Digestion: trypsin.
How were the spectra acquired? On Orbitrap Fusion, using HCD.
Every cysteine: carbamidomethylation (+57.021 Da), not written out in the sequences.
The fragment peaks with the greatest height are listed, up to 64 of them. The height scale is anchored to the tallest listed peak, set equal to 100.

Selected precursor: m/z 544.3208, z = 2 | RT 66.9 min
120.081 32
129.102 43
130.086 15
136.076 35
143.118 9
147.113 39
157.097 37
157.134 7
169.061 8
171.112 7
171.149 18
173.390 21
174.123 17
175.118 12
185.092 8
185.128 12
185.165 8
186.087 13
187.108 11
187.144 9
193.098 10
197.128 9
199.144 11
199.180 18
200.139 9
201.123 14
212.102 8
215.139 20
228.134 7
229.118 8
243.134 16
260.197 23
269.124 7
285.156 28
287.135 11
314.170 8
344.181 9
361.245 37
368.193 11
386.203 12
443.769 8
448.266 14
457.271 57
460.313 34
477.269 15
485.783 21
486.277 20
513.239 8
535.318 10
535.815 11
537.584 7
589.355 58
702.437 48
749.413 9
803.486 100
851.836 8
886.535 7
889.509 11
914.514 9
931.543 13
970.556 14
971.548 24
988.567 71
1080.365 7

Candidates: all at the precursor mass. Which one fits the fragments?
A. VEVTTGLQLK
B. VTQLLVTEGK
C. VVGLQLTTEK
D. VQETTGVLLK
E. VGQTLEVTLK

E: VGQTLEVTLK.

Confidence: very high
Assignments: a(2) 129.102, y(1)-17 130.086, y(1) 147.113, b(2) 157.097, internal GQ 186.087, internal TL-28 187.144, internal TL-18 197.128, internal VT 201.123, internal TL 215.139, internal EV 229.118, internal LE 243.134, y(2) 260.197, internal GQT-18 269.124, b(3) 285.156, internal GQT 287.135, internal TLE 344.181, y(3) 361.245, b(4)-18 368.193, b(4) 386.203, y(8)-18(2+) 457.271, y(4) 460.313, y(9)-18(2+) 485.783, y(9)-17(2+) 486.277, parent-18(2+) 535.318, parent-18(2+)+i 535.815, y(5) 589.355, y(6) 702.437, y(7) 803.486, y(8)-17 914.514, y(8) 931.543, y(9)-18 970.556, y(9)-17 971.548, y(9) 988.567